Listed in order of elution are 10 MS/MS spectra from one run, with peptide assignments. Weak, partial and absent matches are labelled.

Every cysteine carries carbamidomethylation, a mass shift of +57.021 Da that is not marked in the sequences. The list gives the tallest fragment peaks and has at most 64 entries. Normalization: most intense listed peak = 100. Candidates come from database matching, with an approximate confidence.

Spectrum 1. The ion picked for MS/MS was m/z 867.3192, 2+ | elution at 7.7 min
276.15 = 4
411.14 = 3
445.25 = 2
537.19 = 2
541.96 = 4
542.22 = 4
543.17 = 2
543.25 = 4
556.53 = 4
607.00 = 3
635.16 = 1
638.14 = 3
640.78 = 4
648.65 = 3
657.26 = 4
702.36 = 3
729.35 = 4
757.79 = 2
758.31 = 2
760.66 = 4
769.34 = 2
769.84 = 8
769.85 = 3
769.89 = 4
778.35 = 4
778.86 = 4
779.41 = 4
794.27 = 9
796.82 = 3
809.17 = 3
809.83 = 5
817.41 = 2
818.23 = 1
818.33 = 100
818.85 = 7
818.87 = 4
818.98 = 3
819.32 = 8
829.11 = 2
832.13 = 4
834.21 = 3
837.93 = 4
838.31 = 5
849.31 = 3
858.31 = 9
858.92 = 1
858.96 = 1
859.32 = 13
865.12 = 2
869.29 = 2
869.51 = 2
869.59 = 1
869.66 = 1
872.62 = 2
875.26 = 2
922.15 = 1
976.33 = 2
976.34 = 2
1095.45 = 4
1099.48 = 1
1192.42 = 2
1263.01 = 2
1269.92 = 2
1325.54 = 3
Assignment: S[+79.9663]RSGS[+79.9663]QGRTDS[+79.9663]VEK
Certainty: 20%
Alternative assignments: SRS[+79.9663]GS[+79.9663]QGRTDS[+79.9663]VEK, probability 10%; S[+79.9663]RS[+79.9663]GSQGRTDS[+79.9663]VEK, probability 10%
The fragments leave the site open.
Interpreted peaks (first sequence): y2 (276.15), b3 (411.14), b5-98 (537.19), y4 (542.22), b5 (635.16), y6 (758.31), b13^2+ (794.27), prec-98^2+ (818.33), prec-18^2+ (858.31), b8 (976.34), y9 (1099.48), b10 (1192.42)

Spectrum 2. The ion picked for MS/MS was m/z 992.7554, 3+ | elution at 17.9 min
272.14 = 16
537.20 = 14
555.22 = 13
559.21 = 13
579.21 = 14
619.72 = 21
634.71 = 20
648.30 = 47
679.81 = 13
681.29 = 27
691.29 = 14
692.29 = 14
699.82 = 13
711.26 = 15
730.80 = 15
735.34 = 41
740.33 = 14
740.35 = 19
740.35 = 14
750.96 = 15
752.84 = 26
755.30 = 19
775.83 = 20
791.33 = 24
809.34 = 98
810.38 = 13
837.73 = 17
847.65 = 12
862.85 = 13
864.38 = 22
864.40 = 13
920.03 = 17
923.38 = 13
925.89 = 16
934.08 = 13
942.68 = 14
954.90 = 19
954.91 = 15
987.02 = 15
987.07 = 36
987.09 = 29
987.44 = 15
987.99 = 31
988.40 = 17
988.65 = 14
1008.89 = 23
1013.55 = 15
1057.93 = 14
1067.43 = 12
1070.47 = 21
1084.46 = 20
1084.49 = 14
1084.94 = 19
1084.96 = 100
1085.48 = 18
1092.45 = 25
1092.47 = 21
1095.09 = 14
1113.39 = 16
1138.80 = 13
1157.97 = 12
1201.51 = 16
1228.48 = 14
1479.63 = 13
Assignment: QSSYSQQPYNN[+0.9840]QGQQQNMESSGSQGGR
Certainty: 35%
Alternative assignments: QSSYSQQPYN[+0.9840]NQGQQQNMESSGSQGGR, probability 25%; QSSYSQQPYNNQGQQQN[+0.9840]MESSGSQGGR, probability 15%
The fragments leave the site open.
Interpreted peaks (first sequence): y3-17 (272.14), y11^2+ (555.22), y7 (648.30), b6 (681.29), y8 (735.34), y15^2+ (775.83), b7-18 (791.33), b7 (809.34), y9 (864.38), prec-17^3+ (987.07), y20^2+ (1084.46), y11-17 (1092.45)

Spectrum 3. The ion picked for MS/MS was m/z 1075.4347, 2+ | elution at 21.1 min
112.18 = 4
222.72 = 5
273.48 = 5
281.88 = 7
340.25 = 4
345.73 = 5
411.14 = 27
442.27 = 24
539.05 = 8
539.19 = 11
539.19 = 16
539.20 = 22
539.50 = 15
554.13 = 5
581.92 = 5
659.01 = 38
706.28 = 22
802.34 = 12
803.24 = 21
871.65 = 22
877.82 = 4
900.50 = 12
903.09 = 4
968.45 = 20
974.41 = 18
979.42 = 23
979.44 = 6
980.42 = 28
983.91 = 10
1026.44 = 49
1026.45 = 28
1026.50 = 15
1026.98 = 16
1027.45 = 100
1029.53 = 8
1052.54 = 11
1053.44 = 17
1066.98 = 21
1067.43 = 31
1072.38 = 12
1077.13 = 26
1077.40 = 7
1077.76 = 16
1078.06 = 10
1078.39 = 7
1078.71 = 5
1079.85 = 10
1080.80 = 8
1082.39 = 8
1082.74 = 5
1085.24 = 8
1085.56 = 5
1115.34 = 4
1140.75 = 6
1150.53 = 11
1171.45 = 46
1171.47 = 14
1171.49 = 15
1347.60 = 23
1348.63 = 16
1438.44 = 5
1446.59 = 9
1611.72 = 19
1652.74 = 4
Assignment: RSS[+79.9663]QPS[+79.9663]PTAVPASDS[+79.9663]PPTK
Certainty: 20%
Alternative assignments: RS[+79.9663]SQPS[+79.9663]PTAVPASDS[+79.9663]PPTK, probability 20%; RSS[+79.9663]QPS[+79.9663]PTAVPAS[+79.9663]DSPPTK, probability 5%
The fragments leave the site open.
Interpreted peaks (first sequence): b3 (411.14), y4 (442.27), b4 (539.19), y6-18 (706.28), b6 (803.24), b9-98 (974.41), y9 (979.42), y9 isotope (980.42), prec-98^2+ (1026.45), b9 (1072.38), b10 (1171.45), y13 (1347.60)

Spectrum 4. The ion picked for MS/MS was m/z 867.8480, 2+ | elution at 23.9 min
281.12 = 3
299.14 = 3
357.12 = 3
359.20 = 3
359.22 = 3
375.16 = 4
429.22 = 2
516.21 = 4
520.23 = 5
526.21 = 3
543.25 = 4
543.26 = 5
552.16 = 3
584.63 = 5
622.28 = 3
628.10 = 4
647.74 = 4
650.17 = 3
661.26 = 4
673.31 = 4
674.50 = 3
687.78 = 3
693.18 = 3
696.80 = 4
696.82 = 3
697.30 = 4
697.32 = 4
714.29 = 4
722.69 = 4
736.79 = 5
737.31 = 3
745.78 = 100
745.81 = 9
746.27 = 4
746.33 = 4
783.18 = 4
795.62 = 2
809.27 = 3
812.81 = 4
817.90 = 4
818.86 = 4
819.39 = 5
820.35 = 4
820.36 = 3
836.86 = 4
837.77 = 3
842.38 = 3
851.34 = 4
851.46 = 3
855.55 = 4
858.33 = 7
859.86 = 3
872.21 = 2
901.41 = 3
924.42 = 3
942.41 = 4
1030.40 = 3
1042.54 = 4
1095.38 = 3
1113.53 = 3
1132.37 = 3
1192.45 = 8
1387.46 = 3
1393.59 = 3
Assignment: LMPSNPDSGM[+15.9949]YS[+79.9663]PSR
Certainty: 90%
Alternative assignments: LMPSNPDSGM[+15.9949]YSPS[+79.9663]R, probability 5%
The fragments leave the site open.
Precursor error: +1.4 ppm | Intensity explained: 45% | Protein's organism: Homo sapiens | Order not shown by the fragments: L1-M2, P3-S4, D7-S8, G9-Y11, P13-R15
Interpreted peaks (first sequence): int(PSN-18) (281.12), int(PSN) (299.14), y3 (359.20), b4 (429.22), y4 (526.21), b5 (543.26), y13-98^2+ (696.80), y13-98^2+ isotope (697.30), y13-18^2+ (736.79), y13^2+ (745.78), prec-98^2+ (818.86), b8 (842.38), y9 (1095.38), y10 (1192.45)

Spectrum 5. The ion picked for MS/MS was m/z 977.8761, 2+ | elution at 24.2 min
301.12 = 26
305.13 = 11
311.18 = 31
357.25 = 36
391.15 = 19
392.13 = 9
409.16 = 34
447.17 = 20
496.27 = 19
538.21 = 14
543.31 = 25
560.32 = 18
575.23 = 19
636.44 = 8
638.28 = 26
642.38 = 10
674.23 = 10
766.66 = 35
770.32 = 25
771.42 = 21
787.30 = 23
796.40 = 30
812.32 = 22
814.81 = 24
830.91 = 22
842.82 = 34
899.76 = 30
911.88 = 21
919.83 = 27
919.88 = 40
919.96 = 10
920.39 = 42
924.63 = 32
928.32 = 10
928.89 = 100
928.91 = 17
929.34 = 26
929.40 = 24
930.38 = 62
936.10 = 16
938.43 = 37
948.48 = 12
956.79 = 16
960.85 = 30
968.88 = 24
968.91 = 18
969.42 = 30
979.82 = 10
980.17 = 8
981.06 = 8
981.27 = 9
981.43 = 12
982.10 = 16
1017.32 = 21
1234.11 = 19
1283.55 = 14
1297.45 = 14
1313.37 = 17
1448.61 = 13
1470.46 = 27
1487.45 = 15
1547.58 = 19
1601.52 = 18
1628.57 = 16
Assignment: RAT[+79.9663]PS[+79.9663]PCSS[+79.9663]EVGEPIK
Certainty: 60%
Alternative assignments: RAT[+79.9663]PS[+79.9663]PCS[+79.9663]SEVGEPIK, probability 10%; RAT[+79.9663]PSPCS[+79.9663]S[+79.9663]EVGEPIK, probability 5%
The fragments leave the site open.
Interpreted peaks (first sequence): b3-98 (311.18), y3 (357.25), b3-18 (391.15), b3-17 (392.13), b3 (409.16), y5 (543.31), b5-98 (575.23), y6 (642.38), y7 (771.42), y8-18 (920.39), prec-98^2+ (928.89), y8 (938.43), prec-18^2+ (968.88), b8 (1017.32), b10 (1313.37), y13-98 (1448.61)

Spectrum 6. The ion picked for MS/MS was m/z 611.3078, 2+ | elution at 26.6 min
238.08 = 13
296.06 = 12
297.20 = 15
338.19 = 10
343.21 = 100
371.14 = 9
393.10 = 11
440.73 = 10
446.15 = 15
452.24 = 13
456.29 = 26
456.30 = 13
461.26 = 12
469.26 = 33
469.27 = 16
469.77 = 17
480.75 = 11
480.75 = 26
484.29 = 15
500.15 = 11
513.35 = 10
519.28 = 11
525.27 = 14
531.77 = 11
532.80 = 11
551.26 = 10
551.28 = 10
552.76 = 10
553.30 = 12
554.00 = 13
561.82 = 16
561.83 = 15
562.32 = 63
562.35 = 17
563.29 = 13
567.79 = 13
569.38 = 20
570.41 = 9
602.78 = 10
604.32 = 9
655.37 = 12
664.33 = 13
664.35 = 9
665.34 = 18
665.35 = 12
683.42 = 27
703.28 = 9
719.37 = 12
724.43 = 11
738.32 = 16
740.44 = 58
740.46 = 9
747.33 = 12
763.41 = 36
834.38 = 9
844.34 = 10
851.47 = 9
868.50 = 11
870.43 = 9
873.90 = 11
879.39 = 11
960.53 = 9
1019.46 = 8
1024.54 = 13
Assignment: VSS[+79.9663]QGNLIPAR
Certainty: 65%
Alternative assignments: VS[+79.9663]SQGNLIPAR, probability 30%
The fragments leave the site open.
Protein's organism: Homo sapiens
Interpreted peaks (first sequence): y3 (343.21), y4 (456.29), y9-98^2+ (469.26), y10-18^2+ (552.76), prec-98^2+ (562.32), prec-17^2+ (602.78), y6 (683.42), y7 (740.44), y8-17 (851.47), y8 (868.50), b8 (879.39), y10-98 (1024.54)

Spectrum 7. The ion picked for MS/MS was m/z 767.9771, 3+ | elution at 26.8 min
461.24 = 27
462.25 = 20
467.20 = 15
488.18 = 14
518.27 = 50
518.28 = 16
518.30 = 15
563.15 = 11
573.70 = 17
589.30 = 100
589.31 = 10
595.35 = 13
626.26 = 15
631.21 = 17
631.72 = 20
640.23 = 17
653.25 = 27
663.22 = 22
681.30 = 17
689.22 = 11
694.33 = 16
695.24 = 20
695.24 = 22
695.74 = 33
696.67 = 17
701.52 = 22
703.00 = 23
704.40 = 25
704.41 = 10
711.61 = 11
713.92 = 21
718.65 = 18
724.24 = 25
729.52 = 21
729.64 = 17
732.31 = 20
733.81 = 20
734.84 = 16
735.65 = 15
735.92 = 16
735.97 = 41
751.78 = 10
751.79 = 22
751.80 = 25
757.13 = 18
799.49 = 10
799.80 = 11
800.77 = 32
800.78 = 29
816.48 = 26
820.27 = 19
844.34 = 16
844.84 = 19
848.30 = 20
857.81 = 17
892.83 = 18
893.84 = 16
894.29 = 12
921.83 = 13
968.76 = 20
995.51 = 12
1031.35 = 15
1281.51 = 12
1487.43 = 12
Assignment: S[+79.9663]RTS[+79.9663]VQT[+79.9663]EDDQLIAGQSAR
Certainty: 35%
Alternative assignments: S[+79.9663]RT[+79.9663]S[+79.9663]VQTEDDQLIAGQSAR, probability 30%; S[+79.9663]RT[+79.9663]SVQT[+79.9663]EDDQLIAGQSAR, probability 10%; SRT[+79.9663]S[+79.9663]VQT[+79.9663]EDDQLIAGQSAR, probability 10%
The fragments leave the site open.
Interpreted peaks (first sequence): y4 (461.24), y5 (518.27), y6 (589.30), b10-98^2+ (631.21), b11-98^2+ (695.24), b11-98^2+ isotope (695.74), y13-17^2+ (733.81), b12-98^2+ (751.78), b12^2+ (800.77), b13-18^2+ (848.30), b14^2+ (892.83), b8-98 (1031.35), b11 (1487.43)

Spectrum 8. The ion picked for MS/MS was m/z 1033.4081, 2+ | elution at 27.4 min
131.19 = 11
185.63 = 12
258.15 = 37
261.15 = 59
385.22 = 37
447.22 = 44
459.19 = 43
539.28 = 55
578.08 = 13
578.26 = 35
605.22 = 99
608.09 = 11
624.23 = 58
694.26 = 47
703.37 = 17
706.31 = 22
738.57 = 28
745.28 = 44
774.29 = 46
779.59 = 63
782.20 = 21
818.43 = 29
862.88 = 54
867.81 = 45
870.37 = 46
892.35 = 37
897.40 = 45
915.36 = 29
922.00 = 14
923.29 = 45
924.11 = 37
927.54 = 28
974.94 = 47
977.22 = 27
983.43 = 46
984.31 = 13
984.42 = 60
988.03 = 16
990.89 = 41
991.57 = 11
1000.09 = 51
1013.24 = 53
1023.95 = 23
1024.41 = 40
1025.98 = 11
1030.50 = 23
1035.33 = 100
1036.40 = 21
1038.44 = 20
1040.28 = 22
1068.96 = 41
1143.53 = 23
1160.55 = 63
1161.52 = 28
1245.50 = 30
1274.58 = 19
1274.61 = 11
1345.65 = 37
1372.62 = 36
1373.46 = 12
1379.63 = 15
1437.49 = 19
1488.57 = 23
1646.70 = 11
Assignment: unknown

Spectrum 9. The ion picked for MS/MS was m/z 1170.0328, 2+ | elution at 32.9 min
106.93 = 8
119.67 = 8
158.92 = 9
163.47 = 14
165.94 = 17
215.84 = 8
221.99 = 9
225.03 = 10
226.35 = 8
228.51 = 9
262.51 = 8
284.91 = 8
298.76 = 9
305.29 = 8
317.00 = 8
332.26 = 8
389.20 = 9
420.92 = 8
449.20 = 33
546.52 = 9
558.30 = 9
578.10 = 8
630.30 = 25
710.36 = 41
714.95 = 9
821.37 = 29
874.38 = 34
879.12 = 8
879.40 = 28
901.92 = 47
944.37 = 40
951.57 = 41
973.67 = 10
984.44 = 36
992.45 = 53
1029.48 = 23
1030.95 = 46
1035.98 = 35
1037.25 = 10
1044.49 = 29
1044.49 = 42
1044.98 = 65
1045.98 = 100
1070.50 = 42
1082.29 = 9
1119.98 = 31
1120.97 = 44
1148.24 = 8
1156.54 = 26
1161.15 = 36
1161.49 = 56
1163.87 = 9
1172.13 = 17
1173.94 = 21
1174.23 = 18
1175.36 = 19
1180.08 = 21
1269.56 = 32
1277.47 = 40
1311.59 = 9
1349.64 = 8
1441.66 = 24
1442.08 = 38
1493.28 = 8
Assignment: YSPTSPTYSPTSPVY[+79.9663]TPTSPK as its M+1 isotope
Certainty: 45%
Alternative assignments: YSPTSPTYSPTSPVYT[+79.9663]PTSPK as its M+1 isotope, probability 10%; YSPTSPTYSPTSPVYTPTS[+79.9663]PK as its M+1 isotope, probability 10%
The fragments leave the site open.
Interpreted peaks (first sequence): b4 (449.20), b8-18 (879.40), y16^2+ (901.92), b9 (984.44), y19-17^2+ (1035.98), y19^2+ (1044.49), y19^2+ isotope (1044.98), y10 (1156.54), b12 (1269.56), y13 (1441.66)

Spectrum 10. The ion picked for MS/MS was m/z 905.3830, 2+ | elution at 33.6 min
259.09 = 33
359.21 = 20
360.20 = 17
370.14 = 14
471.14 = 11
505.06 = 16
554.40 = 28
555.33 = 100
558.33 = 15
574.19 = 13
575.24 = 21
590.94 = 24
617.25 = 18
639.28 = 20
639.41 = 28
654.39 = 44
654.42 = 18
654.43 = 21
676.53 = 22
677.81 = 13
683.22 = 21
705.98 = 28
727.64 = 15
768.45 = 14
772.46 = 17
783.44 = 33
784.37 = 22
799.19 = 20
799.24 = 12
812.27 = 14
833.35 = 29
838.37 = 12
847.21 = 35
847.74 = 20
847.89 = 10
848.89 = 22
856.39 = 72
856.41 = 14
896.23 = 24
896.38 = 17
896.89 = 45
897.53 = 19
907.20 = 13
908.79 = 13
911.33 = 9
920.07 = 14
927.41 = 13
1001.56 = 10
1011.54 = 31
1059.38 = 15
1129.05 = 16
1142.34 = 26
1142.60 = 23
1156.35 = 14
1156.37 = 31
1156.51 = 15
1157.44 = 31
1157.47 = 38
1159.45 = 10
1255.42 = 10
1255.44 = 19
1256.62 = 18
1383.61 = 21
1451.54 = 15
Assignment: ES[+79.9663]EEDEDLEVPVPSR
Certainty: 40%
Alternative assignments: n/a
Interpreted peaks: y3 (359.21), y5 (555.33), y6 (654.39), y7 (783.44), b6 (799.19), prec-98^2+ (856.39), b7-18 (896.23), prec-18^2+ (896.38), y9 (1011.54), b9 (1156.35), b10-98 (1157.44), b10 (1255.42), b12 (1451.54)

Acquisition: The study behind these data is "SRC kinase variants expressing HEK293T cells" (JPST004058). The sample was obtained from Homo sapiens. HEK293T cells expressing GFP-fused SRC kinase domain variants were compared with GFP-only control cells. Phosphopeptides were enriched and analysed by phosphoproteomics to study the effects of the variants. The sample: strain: HEK293T; material: cell lysate; extract: TiO2 phosphopeptide enrichment. Proteolytic enzyme: trypsin.